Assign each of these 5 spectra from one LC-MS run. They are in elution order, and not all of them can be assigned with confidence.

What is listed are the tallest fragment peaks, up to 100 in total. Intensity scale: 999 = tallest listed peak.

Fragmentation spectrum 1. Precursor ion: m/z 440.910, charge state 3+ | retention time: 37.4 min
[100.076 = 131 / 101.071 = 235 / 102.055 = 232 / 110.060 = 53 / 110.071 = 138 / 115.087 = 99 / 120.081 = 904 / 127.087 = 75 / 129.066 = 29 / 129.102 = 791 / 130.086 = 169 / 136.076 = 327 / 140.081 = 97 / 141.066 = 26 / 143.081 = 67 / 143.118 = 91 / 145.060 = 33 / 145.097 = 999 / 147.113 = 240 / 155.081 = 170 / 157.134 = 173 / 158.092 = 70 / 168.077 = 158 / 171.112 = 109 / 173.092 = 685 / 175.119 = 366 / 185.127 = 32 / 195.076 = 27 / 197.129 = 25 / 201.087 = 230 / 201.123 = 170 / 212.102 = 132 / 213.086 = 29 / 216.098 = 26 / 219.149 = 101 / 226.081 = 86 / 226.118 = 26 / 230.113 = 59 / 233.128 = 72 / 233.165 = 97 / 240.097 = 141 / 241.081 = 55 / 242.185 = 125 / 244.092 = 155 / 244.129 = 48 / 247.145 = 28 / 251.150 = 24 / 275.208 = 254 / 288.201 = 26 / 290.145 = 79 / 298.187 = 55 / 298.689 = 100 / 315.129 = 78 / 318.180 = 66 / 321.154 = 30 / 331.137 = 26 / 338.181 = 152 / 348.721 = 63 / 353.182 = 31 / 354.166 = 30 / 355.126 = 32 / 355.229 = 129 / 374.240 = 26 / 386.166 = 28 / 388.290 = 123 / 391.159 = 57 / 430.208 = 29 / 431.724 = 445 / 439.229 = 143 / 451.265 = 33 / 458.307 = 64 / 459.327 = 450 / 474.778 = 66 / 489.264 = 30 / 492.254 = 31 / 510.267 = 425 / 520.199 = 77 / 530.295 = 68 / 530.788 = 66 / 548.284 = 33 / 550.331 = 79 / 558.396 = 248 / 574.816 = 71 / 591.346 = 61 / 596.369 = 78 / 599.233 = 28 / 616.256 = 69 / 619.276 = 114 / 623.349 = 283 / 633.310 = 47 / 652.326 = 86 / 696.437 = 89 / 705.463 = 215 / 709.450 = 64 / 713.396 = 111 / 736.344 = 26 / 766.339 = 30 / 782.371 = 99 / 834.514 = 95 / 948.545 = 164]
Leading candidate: TAAENEFVALKK (prob. 0.60) or ATAENEFVALKK (prob. 0.40)
More than one peptide fits the precursor and some of the fragments.
Observed mass: 1319.708 Da
Marked peaks under the best match: {"102.055": "E immonium", "120.081": "F immonium", "129.102": "y1-18", "130.086": "y1-17", "145.097": "a2", "147.113": "y1", "155.081": "b2-18", "173.092": "b2", "226.118": "b3-18", "244.129": "b3", "275.208": "y2", "315.129": "internal AEN", "318.180": "internal FVA", "386.166": "internal AAEN", "388.290": "y3", "391.159": "internal NEF", "459.327": "y4", "474.778": "y8(2+)", "520.199": "internal ENEF", "530.295": "y9-18(2+)", "530.788": "y9-17(2+)", "558.396": "y5", "574.816": "y10(2+)", "599.233": "b6-17", "616.256": "b6", "705.463": "y6", "834.514": "y7", "948.545": "y8"}

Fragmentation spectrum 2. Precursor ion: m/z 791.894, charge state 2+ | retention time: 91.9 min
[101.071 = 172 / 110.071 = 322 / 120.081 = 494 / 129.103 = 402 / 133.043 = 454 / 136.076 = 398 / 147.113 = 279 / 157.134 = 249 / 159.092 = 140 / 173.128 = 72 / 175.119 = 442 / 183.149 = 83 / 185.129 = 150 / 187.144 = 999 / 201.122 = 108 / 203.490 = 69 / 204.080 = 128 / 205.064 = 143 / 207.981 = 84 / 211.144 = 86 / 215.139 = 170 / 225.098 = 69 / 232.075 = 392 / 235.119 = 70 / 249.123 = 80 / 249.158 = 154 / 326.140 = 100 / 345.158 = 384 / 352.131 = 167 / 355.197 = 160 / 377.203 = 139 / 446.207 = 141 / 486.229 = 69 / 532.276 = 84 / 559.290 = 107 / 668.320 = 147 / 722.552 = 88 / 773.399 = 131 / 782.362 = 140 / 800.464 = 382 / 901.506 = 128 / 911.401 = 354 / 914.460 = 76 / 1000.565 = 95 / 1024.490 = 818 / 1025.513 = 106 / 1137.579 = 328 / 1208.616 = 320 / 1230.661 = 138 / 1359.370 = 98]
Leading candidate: TIC[+57.0215]AILENYQTEK (prob. 0.99)
Theoretical neutral mass: 1581.7709 Da
Backbone bonds with an ion: 9 of 12
Taxon: Homo sapiens
Observed mass: 1581.773 Da
Order not fixed by the main ion series: T1-I2, Y9-Q10, T11-E12
Marked peaks: {"101.071": "Q immonium", "129.103": "y1-18", "133.043": "C(cam) immonium", "136.076": "Y immonium", "147.113": "y1", "187.144": "a2", "215.139": "b2", "345.158": "internal IC[+57.0215]A", "377.203": "y3", "446.207": "b4", "559.290": "b5", "668.320": "y5", "782.362": "y6", "911.401": "y7", "1024.490": "y8", "1137.579": "y9", "1208.616": "y10"}

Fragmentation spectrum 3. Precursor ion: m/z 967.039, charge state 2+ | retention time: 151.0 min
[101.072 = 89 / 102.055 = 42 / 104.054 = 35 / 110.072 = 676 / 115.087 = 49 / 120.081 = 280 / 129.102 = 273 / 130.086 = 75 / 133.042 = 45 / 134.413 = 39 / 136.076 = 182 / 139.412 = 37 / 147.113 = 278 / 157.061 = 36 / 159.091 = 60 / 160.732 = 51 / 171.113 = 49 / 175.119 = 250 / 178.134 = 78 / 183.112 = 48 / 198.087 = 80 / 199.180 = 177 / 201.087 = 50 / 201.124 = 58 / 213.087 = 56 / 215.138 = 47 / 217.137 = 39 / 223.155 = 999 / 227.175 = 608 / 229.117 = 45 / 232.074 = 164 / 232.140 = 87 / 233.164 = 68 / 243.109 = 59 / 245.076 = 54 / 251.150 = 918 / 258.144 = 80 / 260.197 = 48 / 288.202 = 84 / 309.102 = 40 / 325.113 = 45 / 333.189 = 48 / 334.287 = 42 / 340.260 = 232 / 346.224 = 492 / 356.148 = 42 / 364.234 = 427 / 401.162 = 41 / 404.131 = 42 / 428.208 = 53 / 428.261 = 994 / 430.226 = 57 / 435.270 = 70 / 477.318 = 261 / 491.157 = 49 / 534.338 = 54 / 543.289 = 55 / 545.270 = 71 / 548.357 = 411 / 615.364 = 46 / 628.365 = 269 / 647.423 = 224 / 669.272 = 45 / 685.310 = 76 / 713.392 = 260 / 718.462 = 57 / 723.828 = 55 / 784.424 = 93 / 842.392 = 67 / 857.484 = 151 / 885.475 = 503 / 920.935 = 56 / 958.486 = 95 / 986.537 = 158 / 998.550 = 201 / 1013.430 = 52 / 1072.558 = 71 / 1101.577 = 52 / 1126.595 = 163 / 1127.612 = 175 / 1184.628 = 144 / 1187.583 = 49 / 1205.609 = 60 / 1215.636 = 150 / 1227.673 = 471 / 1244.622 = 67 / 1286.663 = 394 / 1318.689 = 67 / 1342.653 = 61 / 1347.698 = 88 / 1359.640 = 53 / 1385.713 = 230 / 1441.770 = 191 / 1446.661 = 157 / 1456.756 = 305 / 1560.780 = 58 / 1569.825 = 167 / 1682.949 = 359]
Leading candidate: HILLAVANDEELNQLLK (prob. 0.99)
Theoretical neutral mass: 1932.0680 Da
Backbone bonds with an ion: 13 of 16
Observed mass: 1932.063 Da
Order not fixed by the main ion series: H1-I2, N13-Q14
Marked peaks: {"101.072": "Q immonium", "102.055": "E immonium", "110.072": "H immonium", "129.102": "y1-18", "130.086": "y1-17", "147.113": "y1", "171.113": "internal AV", "199.180": "internal IL-28", "223.155": "a2", "227.175": "internal IL", "243.109": "internal NQ", "245.076": "internal DE", "251.150": "b2", "260.197": "y2", "340.260": "internal ILL", "346.224": "b3-18", "364.234": "b3", "477.318": "b4", "548.357": "b5", "647.423": "b6", "718.462": "b7", "885.475": "b16-17(2+)", "986.537": "y8", "1101.577": "y9", "1187.583": "b11-18", "1205.609": "b11", "1215.636": "y10", "1286.663": "y11", "1318.689": "b12", "1385.713": "y12", "1456.756": "y13", "1560.780": "b14", "1569.825": "y14", "1682.949": "y15"}

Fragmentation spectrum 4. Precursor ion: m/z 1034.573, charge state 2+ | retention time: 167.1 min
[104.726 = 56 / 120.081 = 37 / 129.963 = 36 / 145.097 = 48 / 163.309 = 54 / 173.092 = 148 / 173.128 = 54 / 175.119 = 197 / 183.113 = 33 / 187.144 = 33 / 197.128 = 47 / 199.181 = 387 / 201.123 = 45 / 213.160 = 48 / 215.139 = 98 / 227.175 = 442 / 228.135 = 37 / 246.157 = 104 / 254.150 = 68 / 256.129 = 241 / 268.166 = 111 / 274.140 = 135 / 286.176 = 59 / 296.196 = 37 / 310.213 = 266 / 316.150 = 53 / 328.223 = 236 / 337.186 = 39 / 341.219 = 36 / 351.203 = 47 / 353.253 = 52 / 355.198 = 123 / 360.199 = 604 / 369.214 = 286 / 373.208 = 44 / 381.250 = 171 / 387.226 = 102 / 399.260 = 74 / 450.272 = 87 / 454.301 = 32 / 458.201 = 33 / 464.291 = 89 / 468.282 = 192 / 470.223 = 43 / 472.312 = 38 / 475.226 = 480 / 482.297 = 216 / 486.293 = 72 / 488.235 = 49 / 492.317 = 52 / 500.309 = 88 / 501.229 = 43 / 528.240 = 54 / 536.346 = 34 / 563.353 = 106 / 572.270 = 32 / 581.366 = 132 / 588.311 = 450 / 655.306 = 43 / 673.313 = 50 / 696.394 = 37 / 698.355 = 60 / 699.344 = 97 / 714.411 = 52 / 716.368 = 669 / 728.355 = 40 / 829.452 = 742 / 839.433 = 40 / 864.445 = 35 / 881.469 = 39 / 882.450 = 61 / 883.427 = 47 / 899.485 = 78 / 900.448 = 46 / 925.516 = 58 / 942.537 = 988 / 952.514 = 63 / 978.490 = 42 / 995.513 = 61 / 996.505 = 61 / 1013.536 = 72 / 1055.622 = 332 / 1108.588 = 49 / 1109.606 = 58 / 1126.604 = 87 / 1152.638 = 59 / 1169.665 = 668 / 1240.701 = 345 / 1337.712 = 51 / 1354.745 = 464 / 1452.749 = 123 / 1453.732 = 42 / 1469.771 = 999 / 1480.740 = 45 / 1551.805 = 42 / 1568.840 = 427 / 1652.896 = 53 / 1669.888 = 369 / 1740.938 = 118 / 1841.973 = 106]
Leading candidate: ILTATVDNANILLQIDNAR (prob. 0.99)
Theoretical neutral mass: 2067.1324 Da
Backbone bonds with an ion: 17 of 18
Taxon: Homo sapiens
Observed mass: 2067.131 Da
Order not fixed by the main ion series: none
Marked peaks: {"145.097": "internal TA-28", "173.092": "internal TA", "173.128": "internal TV-28", "175.119": "y1", "183.113": "internal TV-18", "187.144": "internal LT-28", "197.128": "internal LT-18", "199.181": "a2", "201.123": "internal TV", "215.139": "internal LT", "227.175": "b2", "228.135": "internal NI", "246.157": "y2", "256.129": "internal TAT-18", "268.166": "internal LTA-18", "274.140": "internal TAT", "286.176": "internal LTA", "310.213": "b3-18", "316.150": "internal TVD", "328.223": "b3", "341.219": "internal NIL", "360.199": "y3", "373.208": "internal TATV", "381.250": "b4-18", "387.226": "internal LTAT", "399.260": "b4", "454.301": "internal NILL", "458.201": "y4-17", "472.312": "a5", "475.226": "y4", "482.297": "b5-18", "500.309": "b5", "581.366": "b6-18", "588.311": "y5", "696.394": "b7-18", "698.355": "y6-18", "699.344": "y6-17", "714.411": "b7", "716.368": "y6", "829.452": "y7", "881.469": "b9-18", "882.450": "b9-17", "899.485": "b9", "925.516": "y8-17", "942.537": "y8", "995.513": "b10-18", "996.505": "b10-17", "1013.536": "b10", "1055.622": "y9", "1126.604": "b11", "1152.638": "y10-17", "1169.665": "y10", "1240.701": "y11", "1337.712": "y12-17", "1354.745": "y12", "1452.749": "y13-17", "1469.771": "y13", "1551.805": "y14-17", "1568.840": "y14", "1669.888": "y15", "1740.938": "y16", "1841.973": "y17"}

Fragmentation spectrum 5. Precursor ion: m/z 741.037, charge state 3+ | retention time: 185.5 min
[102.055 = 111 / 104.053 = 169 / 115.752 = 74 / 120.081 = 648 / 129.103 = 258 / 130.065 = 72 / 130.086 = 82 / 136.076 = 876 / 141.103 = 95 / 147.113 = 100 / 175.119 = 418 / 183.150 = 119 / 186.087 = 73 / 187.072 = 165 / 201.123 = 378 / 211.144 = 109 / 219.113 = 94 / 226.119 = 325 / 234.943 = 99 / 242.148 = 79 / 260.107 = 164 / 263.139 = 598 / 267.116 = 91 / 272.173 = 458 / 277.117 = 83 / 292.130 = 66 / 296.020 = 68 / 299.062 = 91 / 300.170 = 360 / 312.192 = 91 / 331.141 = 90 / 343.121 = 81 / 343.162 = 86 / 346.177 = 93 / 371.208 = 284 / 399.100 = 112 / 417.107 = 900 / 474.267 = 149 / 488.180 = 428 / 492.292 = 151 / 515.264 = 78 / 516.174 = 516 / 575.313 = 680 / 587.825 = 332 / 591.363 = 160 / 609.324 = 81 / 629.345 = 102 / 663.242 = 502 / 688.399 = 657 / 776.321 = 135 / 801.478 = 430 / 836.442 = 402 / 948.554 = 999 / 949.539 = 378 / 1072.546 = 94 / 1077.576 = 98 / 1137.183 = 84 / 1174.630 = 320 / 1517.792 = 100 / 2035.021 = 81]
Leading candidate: MQAQAMLEGSPQLNMVGLFR (prob. 0.90)
Theoretical neutral mass: 2220.0854 Da
Backbone bonds with an ion: 9 of 19
Taxon: Homo sapiens
Observed mass: 2220.089 Da
Order not fixed by the main ion series: M1-Q2, Q4-S10, N14-M15, G17-F19
Marked peaks: {"102.055": "E immonium", "104.053": "M immonium", "120.081": "F immonium", "175.119": "y1", "260.107": "b2", "331.141": "b3", "492.292": "y4", "587.825": "y10(2+)", "591.363": "y5", "836.442": "y7", "949.539": "y8", "1077.576": "y9", "1174.630": "y10"}

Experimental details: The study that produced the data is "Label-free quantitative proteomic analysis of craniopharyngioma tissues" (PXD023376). Material from Homo sapiens was analysed. Label-free proteomic comparison of the two craniopharyngioma subtypes, adamantinomatous (ACP) and papillary (PCP), using frozen tumor tissue. Six ACP and six PCP tumors were each analysed by single-run LC-MS/MS to find subtype-associated protein changes. Sample details: material: tumor tissue; clinical group: adamantinomatous craniopharyngioma. The protein sample was treated with trypsin for digestion. Note that the data were acquired on Q Exactive Plus with HCD fragmentation.